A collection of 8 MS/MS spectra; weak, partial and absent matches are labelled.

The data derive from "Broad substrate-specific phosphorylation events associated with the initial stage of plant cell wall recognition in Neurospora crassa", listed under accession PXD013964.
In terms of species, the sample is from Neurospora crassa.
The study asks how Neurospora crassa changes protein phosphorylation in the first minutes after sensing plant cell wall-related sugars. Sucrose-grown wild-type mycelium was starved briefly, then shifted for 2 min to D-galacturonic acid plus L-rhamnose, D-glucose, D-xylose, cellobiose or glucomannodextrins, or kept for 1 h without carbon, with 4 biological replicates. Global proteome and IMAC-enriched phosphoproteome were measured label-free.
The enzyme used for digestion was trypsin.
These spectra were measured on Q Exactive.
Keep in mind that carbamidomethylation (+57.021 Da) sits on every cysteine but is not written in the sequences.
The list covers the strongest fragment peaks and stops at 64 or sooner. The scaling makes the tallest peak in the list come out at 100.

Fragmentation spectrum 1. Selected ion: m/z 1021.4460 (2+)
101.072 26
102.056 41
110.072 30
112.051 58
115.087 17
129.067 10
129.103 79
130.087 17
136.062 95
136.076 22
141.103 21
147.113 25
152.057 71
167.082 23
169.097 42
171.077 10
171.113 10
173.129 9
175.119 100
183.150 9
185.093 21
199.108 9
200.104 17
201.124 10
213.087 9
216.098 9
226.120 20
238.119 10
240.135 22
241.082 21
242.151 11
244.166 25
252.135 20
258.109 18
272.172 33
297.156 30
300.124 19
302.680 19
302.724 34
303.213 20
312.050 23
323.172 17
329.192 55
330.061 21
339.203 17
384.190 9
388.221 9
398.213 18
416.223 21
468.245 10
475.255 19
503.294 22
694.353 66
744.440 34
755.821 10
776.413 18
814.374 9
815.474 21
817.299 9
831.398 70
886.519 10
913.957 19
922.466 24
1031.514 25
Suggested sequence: LGAANSDS[+79.9663]VDSLPSNETAGR with an M+1 precursor
ID confidence: 35%
Other possibilities: LGAANS[+79.9663]DSVDSLPSNETAGR with an M+1 precursor, probability 15%
Localization is not certain.
Interpreted peaks under the best match:
101.072 26 ?
102.056 41 imm(E)
110.072 30 ?
112.051 58 ?
115.087 17 ?
129.067 10 ?
129.103 79 ?
130.087 17 ?
136.062 95 ?
136.076 22 ?
141.103 21 ?
147.113 25 ?
152.057 71 ?
167.082 23 ?
169.097 42 ?
171.077 10 ?
171.113 10 b2
173.129 9 ?
175.119 100 y1
183.150 9 ?
185.093 21 ?
199.108 9 ?
200.104 17 ?
201.124 10 ?
213.087 9 ?
216.098 9 ?
226.120 20 ?
238.119 10 ?
240.135 22 ?
241.082 21 ?
242.151 11 b3
244.166 25 ?
252.135 20 ?
258.109 18 ?
272.172 33 ?
297.156 30 ?
300.124 19 ?
302.680 19 ?
302.724 34 ?
303.213 20 ?
312.050 23 ?
323.172 17 ?
329.192 55 ?
330.061 21 ?
339.203 17 ?
384.190 9 ?
388.221 9 ?
398.213 18 ?
416.223 21 ?
468.245 10 ?
475.255 19 ?
503.294 22 ?
694.353 66 ?
744.440 34 ?
755.821 10 ?
776.413 18 ?
814.374 9 y8-NH3
815.474 21 ?
817.299 9 ?
831.398 70 y8
886.519 10 ?
913.957 19 ?
922.466 24 ?
1031.514 25 y10

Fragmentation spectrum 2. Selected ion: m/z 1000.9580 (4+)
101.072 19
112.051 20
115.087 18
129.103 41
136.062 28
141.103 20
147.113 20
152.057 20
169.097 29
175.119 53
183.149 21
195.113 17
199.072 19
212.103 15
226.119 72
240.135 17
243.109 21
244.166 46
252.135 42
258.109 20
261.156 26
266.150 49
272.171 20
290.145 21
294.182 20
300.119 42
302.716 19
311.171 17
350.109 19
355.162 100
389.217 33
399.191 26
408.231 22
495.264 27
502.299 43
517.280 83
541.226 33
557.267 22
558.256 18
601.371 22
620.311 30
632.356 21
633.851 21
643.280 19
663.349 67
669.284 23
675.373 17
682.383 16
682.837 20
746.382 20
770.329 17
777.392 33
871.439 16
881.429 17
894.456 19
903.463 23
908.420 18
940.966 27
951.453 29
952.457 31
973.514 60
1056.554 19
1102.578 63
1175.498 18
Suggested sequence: SN[+0.9840]QNLNAGVT[+79.9663]PAADADQPQEPPAPATPIT[+79.9663]PVNPASFNK
ID confidence: 40%
Other possibilities: SNQN[+0.9840]LNAGVT[+79.9663]PAADADQPQEPPAPATPIT[+79.9663]PVNPASFNK, probability 15%; SNQNLNAGVT[+79.9663]PAADADQPQEPPAPATPIT[+79.9663]PVNPASFNK with an M+1 precursor, probability 15%; SNQ[+0.9840]NLNAGVT[+79.9663]PAADADQPQEPPAPATPIT[+79.9663]PVNPASFNK, probability 10%
Either deamidation, or the instrument picked a heavier isotope.
Interpreted peaks under the best match:
101.072 19 imm(Q)
112.051 20 ?
115.087 18 ?
129.103 41 y1-H2O
136.062 28 ?
141.103 20 ?
147.113 20 y1
152.057 20 ?
169.097 29 ?
175.119 53 ?
183.149 21 ?
195.113 17 ?
199.072 19 ?
212.103 15 ?
226.119 72 ?
240.135 17 int(PAA)
243.109 21 int(NAG)
244.166 46 ?
252.135 42 ?
258.109 20 int(AAD)
261.156 26 y2
266.150 49 int(PPA)
272.171 20 ?
290.145 21 ?
294.182 20 ?
300.119 42 ?
302.716 19 ?
311.171 17 int(PVN)
350.109 19 ?
355.162 100 int(PQE)
389.217 33 ?
399.191 26 ?
408.231 22 y3
495.264 27 y4
502.299 43 ?
517.280 83 ?
541.226 33 b5-NH3
557.267 22 ?
558.256 18 b5
601.371 22 ?
620.311 30 int(PQEPPA)
632.356 21 ?
633.851 21 y12-H3PO4++
643.280 19 ?
663.349 67 y6
669.284 23 ?
675.373 17 ?
682.383 16 ?
682.837 20 y12++
746.382 20 ?
770.329 17 ?
777.392 33 y7
871.439 16 ?
881.429 17 ?
894.456 19 ?
903.463 23 ?
908.420 18 ?
940.966 27 y18-H2O++
951.453 29 ?
952.457 31 ?
973.514 60 y9
1056.554 19 y10-H3PO4
1102.578 63 ?
1175.498 18 ?

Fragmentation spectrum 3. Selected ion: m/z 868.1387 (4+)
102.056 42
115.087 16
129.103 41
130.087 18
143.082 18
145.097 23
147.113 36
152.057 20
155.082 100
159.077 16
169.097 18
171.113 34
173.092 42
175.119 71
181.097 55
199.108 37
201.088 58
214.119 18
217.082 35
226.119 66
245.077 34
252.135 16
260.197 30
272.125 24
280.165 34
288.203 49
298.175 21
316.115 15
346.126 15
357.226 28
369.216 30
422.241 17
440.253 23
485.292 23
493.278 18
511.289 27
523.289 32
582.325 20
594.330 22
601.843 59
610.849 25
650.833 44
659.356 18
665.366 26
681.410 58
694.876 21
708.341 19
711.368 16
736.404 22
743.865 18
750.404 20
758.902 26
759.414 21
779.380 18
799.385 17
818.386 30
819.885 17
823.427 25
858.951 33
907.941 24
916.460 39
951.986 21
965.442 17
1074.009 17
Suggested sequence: ATAPTVAAAAEATDEADAEQADARPQS[+79.9663]PVQS[+79.9663]IR with an M+1 precursor
ID confidence: 90%
From protein: Oxysterol binding protein 1 (NCU00579, V5IQK7) | Location: 725-757
Interpreted peaks:
102.056 42 imm(E)
115.087 16 ?
129.103 41 ?
130.087 18 ?
143.082 18 ?
145.097 23 a2
147.113 36 ?
152.057 20 ?
155.082 100 b2-H2O
159.077 16 ?
169.097 18 ?
171.113 34 ?
173.092 42 b2
175.119 71 y1
181.097 55 ?
199.108 37 ?
201.088 58 ?
214.119 18 int(AAA)
217.082 35 ?
226.119 66 b3-H2O
245.077 34 ?
252.135 16 ?
260.197 30 ?
272.125 24 int(AAE)
280.165 34 int(PTV-H2O)
288.203 49 y2
298.175 21 int(PTV)
316.115 15 int(DEA)
346.126 15 int(TDE)
357.226 28 y3-H3PO4
369.216 30 int(APTV)
422.241 17 ?
440.253 23 int(PTVAA)
485.292 23 y4-H3PO4
493.278 18 ?
511.289 27 int(PTVAAA)
523.289 32 b6-H2O
582.325 20 ?
594.330 22 b7-H2O
601.843 59 ?
610.849 25 ?
650.833 44 y11-H3PO4++
659.356 18 ?
665.366 26 b8-H2O
681.410 58 y6-H3PO4
694.876 21 ?
708.341 19 y12-H3PO4++
711.368 16 ?
736.404 22 b9-H2O
743.865 18 y13-H3PO4++
750.404 20 ?
758.902 26 ?
759.414 21 ?
779.380 18 y6
799.385 17 ?
818.386 30 ?
819.885 17 ?
823.427 25 ?
858.951 33 ?
907.941 24 y16-H3PO4++
916.460 39 ?
951.986 21 ?
965.442 17 y17-H3PO4++
1074.009 17 ?

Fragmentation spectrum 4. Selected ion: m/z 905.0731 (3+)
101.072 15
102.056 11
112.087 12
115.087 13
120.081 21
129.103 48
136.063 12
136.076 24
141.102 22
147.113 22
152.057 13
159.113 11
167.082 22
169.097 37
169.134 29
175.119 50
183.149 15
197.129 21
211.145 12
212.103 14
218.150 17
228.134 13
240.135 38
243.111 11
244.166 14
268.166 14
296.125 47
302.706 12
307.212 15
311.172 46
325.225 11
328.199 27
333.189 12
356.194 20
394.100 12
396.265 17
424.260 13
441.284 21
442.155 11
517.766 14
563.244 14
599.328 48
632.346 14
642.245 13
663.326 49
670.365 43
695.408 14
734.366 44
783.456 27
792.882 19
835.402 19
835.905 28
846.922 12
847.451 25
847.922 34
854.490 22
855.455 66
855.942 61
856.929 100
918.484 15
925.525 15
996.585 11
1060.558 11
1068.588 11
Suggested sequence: S[+79.9663]VPSEPSTPVAAS[+79.9663]NPAAAAIAGVM[+15.9949]ANR with an M+1 precursor
ID confidence: 30%
Other possibilities: S[+79.9663]VPSEPST[+79.9663]PVAASNPAAAAIAGVM[+15.9949]ANR with an M+1 precursor, probability 20%; S[+79.9663]VPSEPS[+79.9663]TPVAASNPAAAAIAGVM[+15.9949]ANR with an M+1 precursor, probability 10%; S[+79.9663]VPS[+79.9663]EPSTPVAASNPAAAAIAGVM[+15.9949]ANR with an M+1 precursor, probability 10%
Localization is not certain.
Interpreted peaks under the best match:
101.072 15 ?
102.056 11 imm(E)
112.087 12 imm(R-NH3)
115.087 13 ?
120.081 21 ?
129.103 48 ?
136.063 12 ?
136.076 24 ?
141.102 22 ?
147.113 22 ?
152.057 13 ?
159.113 11 ?
167.082 22 ?
169.097 37 b2-H3PO4
169.134 29 ?
175.119 50 y1
183.149 15 ?
197.129 21 ?
211.145 12 ?
212.103 14 ?
218.150 17 ?
228.134 13 ?
240.135 38 ?
243.111 11 ?
244.166 14 ?
268.166 14 ?
296.125 47 ?
302.706 12 ?
307.212 15 ?
311.172 46 ?
325.225 11 ?
328.199 27 ?
333.189 12 ?
356.194 20 ?
394.100 12 ?
396.265 17 ?
424.260 13 ?
441.284 21 ?
442.155 11 ?
517.766 14 ?
563.244 14 ?
599.328 48 y6-CH4SO
632.346 14 ?
642.245 13 ?
663.326 49 y6
670.365 43 y7-CH4SO
695.408 14 ?
734.366 44 y7
783.456 27 ?
792.882 19 ?
835.402 19 ?
835.905 28 ?
846.922 12 ?
847.451 25 y8
847.922 34 ?
854.490 22 y9-CH4SO
855.455 66 ?
855.942 61 ?
856.929 100 ?
918.484 15 y9
925.525 15 y10-CH4SO
996.585 11 ?
1060.558 11 y11
1068.588 11 ?

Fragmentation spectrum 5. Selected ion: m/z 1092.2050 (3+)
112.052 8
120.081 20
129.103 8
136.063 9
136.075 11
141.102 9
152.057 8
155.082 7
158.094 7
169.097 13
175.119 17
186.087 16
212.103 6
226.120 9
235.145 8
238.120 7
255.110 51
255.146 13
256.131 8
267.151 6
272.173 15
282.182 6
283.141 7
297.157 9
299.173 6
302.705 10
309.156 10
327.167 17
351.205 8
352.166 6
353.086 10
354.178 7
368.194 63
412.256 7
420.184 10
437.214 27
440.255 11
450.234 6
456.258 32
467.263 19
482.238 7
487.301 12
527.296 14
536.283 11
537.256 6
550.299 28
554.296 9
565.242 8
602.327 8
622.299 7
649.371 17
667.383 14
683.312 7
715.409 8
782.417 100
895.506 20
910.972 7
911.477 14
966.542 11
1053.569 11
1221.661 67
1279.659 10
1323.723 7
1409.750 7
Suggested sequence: AGGALPLRAYEPSLAS[+79.9663]PTSGSQTTKQTVFTR with an M+2 precursor
ID confidence: 15%
Other possibilities: AGGALPLRAYEPS[+79.9663]LASPTSGSQTTKQTVFTR with an M+2 precursor, probability 5%; AGGALPLRAYEPSLASPTS[+79.9663]GSQTTKQTVFTR with an M+2 precursor, probability 5%
Localization is not certain.
Interpreted peaks under the best match:
112.052 8 ?
120.081 20 imm(F)
129.103 8 ?
136.063 9 ?
136.075 11 imm(Y)
141.102 9 ?
152.057 8 ?
155.082 7 ?
158.094 7 a3
169.097 13 ?
175.119 17 y1
186.087 16 b3
212.103 6 ?
226.120 9 ?
235.145 8 ?
238.120 7 ?
255.110 51 ?
255.146 13 ?
256.131 8 ?
267.151 6 ?
272.173 15 ?
282.182 6 ?
283.141 7 ?
297.157 9 ?
299.173 6 ?
302.705 10 ?
309.156 10 ?
327.167 17 ?
351.205 8 ?
352.166 6 ?
353.086 10 ?
354.178 7 ?
368.194 63 ?
412.256 7 ?
420.184 10 ?
437.214 27 ?
440.255 11 y7++
450.234 6 ?
456.258 32 ?
467.263 19 b6
482.238 7 ?
487.301 12 ?
527.296 14 ?
536.283 11 ?
537.256 6 ?
550.299 28 b11++
554.296 9 ?
565.242 8 ?
602.327 8 ?
622.299 7 ?
649.371 17 ?
667.383 14 ?
683.312 7 ?
715.409 8 ?
782.417 100 ?
895.506 20 ?
910.972 7 ?
911.477 14 b19-H3PO4++
966.542 11 ?
1053.569 11 ?
1221.661 67 ?
1279.659 10 y11-NH3
1323.723 7 ?
1409.750 7 ?

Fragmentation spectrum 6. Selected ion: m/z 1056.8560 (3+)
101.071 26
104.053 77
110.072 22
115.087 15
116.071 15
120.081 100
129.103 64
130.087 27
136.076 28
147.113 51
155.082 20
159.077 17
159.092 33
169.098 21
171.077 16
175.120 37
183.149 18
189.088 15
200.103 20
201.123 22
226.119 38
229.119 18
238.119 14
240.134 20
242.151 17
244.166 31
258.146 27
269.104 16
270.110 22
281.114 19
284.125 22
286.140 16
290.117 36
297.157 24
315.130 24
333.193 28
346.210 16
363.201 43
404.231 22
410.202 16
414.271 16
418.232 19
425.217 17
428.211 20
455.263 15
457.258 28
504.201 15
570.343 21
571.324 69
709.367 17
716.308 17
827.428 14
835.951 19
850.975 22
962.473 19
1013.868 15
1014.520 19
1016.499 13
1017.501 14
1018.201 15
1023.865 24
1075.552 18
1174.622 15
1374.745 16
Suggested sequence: STSGLVSSGTVGLPSS[+79.9663]PRPGANRFPSLDSTR with an M+1 precursor
ID confidence: 30%
Other possibilities: STS[+79.9663]GLVSSGTVGLPSSPRPGANRFPSLDSTR with an M+1 precursor, probability 10%; STSGLVSSGTVGLPS[+79.9663]SPRPGANRFPSLDSTR with an M+1 precursor, probability 5%
Localization is not certain.
Interpreted peaks under the best match:
101.071 26 ?
104.053 77 ?
110.072 22 ?
115.087 15 ?
116.071 15 ?
120.081 100 imm(F)
129.103 64 ?
130.087 27 ?
136.076 28 ?
147.113 51 ?
155.082 20 ?
159.077 17 ?
159.092 33 ?
169.098 21 ?
171.077 16 b2-H2O
175.120 37 y1
183.149 18 ?
189.088 15 b2
200.103 20 ?
201.123 22 ?
226.119 38 int(PGA)
229.119 18 ?
238.119 14 ?
240.134 20 int(SGL-H2O)
242.151 17 ?
244.166 31 ?
258.146 27 int(SGL)
269.104 16 ?
270.110 22 ?
281.114 19 ?
284.125 22 ?
286.140 16 ?
290.117 36 ?
297.157 24 ?
315.130 24 b4-H2O
333.193 28 ?
346.210 16 ?
363.201 43 y3
404.231 22 ?
410.202 16 ?
414.271 16 ?
418.232 19 ?
425.217 17 ?
428.211 20 ?
455.263 15 ?
457.258 28 ?
504.201 15 ?
570.343 21 ?
571.324 69 ?
709.367 17 y13++
716.308 17 ?
827.428 14 y15-NH3++
835.951 19 y15++
850.975 22 ?
962.473 19 ?
1013.868 15 ?
1014.520 19 ?
1016.499 13 ?
1017.501 14 ?
1018.201 15 ?
1023.865 24 precursor-H3PO4+++
1075.552 18 ?
1174.622 15 ?
1374.745 16 ?

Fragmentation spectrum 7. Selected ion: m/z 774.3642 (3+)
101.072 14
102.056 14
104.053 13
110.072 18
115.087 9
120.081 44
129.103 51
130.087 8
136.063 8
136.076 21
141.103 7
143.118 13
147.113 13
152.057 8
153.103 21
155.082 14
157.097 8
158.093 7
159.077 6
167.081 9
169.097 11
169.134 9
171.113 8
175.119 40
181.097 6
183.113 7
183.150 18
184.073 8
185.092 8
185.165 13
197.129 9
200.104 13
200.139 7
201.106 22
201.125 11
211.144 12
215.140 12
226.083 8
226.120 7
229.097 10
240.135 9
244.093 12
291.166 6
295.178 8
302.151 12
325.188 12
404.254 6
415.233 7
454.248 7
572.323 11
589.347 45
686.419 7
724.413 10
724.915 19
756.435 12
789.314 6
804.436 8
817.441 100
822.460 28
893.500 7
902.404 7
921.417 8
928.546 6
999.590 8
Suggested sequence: APS[+79.9663]PVQEIMNEGGIPMPGFIR with an M+1 precursor
ID confidence: 35%
Other possibilities: APS[+79.9663]PVQEIMN[+0.9840]EGGIPMPGFIR, probability 35%
Either deamidation, or the instrument picked a heavier isotope.
Interpreted peaks under the best match:
101.072 14 imm(Q)
102.056 14 imm(E)
104.053 13 imm(M)
110.072 18 ?
115.087 9 ?
120.081 44 imm(F)
129.103 51 ?
130.087 8 ?
136.063 8 ?
136.076 21 ?
141.103 7 a2
143.118 13 ?
147.113 13 ?
152.057 8 ?
153.103 21 ?
155.082 14 ?
157.097 8 ?
158.093 7 y1-NH3
159.077 6 ?
167.081 9 ?
169.097 11 b2
169.134 9 ?
171.113 8 ?
175.119 40 y1
181.097 6 ?
183.113 7 ?
183.150 18 ?
184.073 8 ?
185.092 8 ?
185.165 13 ?
197.129 9 ?
200.104 13 ?
200.139 7 ?
201.106 22 ?
201.125 11 ?
211.144 12 ?
215.140 12 ?
226.083 8 int(EGG-H2O)
226.120 7 ?
229.097 10 ?
240.135 9 ?
244.093 12 int(EGG)
291.166 6 ?
295.178 8 y5++
302.151 12 int(PGF)
325.188 12 int(PVQ)
404.254 6 ?
415.233 7 int(PGFI)
454.248 7 ?
572.323 11 y5-NH3
589.347 45 y5
686.419 7 ?
724.413 10 ?
724.915 19 ?
756.435 12 ?
789.314 6 b7
804.436 8 b8-H3PO4
817.441 100 y7
822.460 28 ?
893.500 7 ?
902.404 7 b8
921.417 8 ?
928.546 6 ?
999.590 8 ?

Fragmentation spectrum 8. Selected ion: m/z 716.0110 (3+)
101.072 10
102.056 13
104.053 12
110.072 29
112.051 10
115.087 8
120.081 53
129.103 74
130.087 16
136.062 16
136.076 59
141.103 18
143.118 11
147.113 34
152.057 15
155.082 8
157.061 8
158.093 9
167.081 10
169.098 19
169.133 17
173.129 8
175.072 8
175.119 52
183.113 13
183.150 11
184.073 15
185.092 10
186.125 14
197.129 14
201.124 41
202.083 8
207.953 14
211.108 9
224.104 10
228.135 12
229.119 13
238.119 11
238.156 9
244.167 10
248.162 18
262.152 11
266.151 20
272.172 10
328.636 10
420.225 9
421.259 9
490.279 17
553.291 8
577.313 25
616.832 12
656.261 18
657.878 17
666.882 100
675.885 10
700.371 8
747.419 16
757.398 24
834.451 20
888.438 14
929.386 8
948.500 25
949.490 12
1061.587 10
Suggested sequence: EVYSS[+79.9663]PGSPVINSGLSPFAR with an M+2 precursor
ID confidence: 45%
Other possibilities: EVYSSPGS[+79.9663]PVINSGLSPFAR with an M+2 precursor, probability 25%; EVYS[+79.9663]SPGSPVINSGLSPFAR with an M+2 precursor, probability 10%; EVY[+79.9663]SSPGSPVINSGLSPFAR with an M+2 precursor, probability 5%
Localization is not certain.
From protein: DUF1765-domain-containing protein (NCU08597, Q7SCN1) | Location: 1338-1357
Interpreted peaks under the best match:
101.072 10 ?
102.056 13 a1
104.053 12 ?
110.072 29 ?
112.051 10 ?
115.087 8 ?
120.081 53 imm(F)
129.103 74 ?
130.087 16 ?
136.062 16 ?
136.076 59 imm(Y)
141.103 18 ?
143.118 11 ?
147.113 34 ?
152.057 15 ?
155.082 8 ?
157.061 8 ?
158.093 9 y1-NH3
167.081 10 ?
169.098 19 ?
169.133 17 ?
173.129 8 ?
175.072 8 ?
175.119 52 y1
183.113 13 ?
183.150 11 ?
184.073 15 ?
185.092 10 ?
186.125 14 ?
197.129 14 ?
201.124 41 a2
202.083 8 ?
207.953 14 ?
211.108 9 b2-H2O
224.104 10 ?
228.135 12 ?
229.119 13 b2
238.119 11 ?
238.156 9 ?
244.167 10 ?
248.162 18 ?
262.152 11 ?
266.151 20 ?
272.172 10 ?
328.636 10 ?
420.225 9 ?
421.259 9 ?
490.279 17 y4
553.291 8 ?
577.313 25 y5
616.832 12 ?
656.261 18 ?
657.878 17 ?
666.882 100 ?
675.885 10 ?
700.371 8 ?
747.419 16 y7
757.398 24 ?
834.451 20 y8
888.438 14 ?
929.386 8 ?
948.500 25 y9
949.490 12 ?
1061.587 10 y10